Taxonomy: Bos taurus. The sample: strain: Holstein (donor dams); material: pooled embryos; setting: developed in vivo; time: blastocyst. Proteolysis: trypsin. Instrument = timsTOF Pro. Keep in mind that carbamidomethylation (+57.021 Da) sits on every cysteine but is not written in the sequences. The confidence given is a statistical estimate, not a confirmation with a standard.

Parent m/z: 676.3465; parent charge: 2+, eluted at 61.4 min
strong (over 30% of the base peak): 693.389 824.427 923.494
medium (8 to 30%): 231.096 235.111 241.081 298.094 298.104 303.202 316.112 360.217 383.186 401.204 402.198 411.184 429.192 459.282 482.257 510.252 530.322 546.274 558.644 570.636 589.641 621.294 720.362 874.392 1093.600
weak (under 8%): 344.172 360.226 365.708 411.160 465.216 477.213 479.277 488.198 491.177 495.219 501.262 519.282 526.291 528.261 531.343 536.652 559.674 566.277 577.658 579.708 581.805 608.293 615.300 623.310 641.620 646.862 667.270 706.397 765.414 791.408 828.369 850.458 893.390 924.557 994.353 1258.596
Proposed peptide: EEGIVMYAVGVGK 0.99
Modifications: none; Monoisotopic mass: 1350.6853 Da; Precursor mass error: -5.1 ppm; Matched intensity: 58%; Bond coverage: 9 of 12; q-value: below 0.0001; Source protein: Matrilin-4 (MATN4, A0AAA9SCN4); Stretches of unproven order: V11-K13
Peak annotations: a2+ = 231.096 | b2-H2O+ = 241.081 | b3-H2O+ = 298.104 | y3+ = 303.202 | b3+ = 316.112 | y4+ = 360.226 | b4-H2O+ = 411.184 | b4+ = 429.192 | y5+ = 459.282 | int VMYA = 465.216 | b5-H2O+ = 510.252 | b5+ = 528.261 | y6+ = 530.322 | y7+ = 693.389 | y8+ = 824.427 | b8+ = 893.390 | y9+ = 923.494 | y11+ = 1093.600